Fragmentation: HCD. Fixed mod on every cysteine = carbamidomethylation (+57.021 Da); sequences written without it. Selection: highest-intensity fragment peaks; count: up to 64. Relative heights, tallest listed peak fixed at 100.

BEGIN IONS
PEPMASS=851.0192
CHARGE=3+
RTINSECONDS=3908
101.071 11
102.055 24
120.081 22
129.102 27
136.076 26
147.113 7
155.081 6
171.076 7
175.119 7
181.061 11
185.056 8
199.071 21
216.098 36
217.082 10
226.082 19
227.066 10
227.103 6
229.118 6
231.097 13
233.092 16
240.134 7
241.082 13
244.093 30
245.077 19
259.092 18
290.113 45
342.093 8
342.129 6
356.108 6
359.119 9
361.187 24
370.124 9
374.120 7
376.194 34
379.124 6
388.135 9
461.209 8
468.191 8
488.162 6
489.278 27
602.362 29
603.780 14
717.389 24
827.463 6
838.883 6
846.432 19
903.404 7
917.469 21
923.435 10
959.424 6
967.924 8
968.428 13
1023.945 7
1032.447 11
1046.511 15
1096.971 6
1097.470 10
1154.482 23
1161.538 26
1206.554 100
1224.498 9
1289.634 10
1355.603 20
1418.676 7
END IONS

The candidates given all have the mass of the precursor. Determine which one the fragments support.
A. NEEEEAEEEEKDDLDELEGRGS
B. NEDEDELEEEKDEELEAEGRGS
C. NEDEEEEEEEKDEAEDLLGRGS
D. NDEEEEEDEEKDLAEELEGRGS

Answer: C, NEDEEEEEEEKDEAEDLLGRGS. Matched b and y ions by option: 3 for A, 7 for B, 19 for C and 8 for D.

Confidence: 0.99
Fragment matches:
102.055  imm E
216.098  a2
217.082  internal-ED-CO
226.082  b2-H2O
227.066  b2-NH3
229.118  internal-DL
231.097  internal-EE-CO
241.082  internal-EE-H2O
244.093  b2
245.077  internal-ED
259.092  internal-EE
342.093  b3-NH3
356.108  internal-EDE-H2O
359.119  b3
370.124  internal-EEE-H2O
374.120  internal-EDE
376.194  y4
388.135  internal-EEE
488.162  b4
489.278  y5
602.362  y6
717.389  y7
838.883  y15++
846.432  y8
903.404  y16++
917.469  y9
967.924  y17++
968.428  y17++ isotope
1032.447  y18++
1046.511  y10
1096.971  y19++
1097.470  y19++ isotope
1154.482  y20++
1161.538  y11
1289.634  y12
1418.676  y13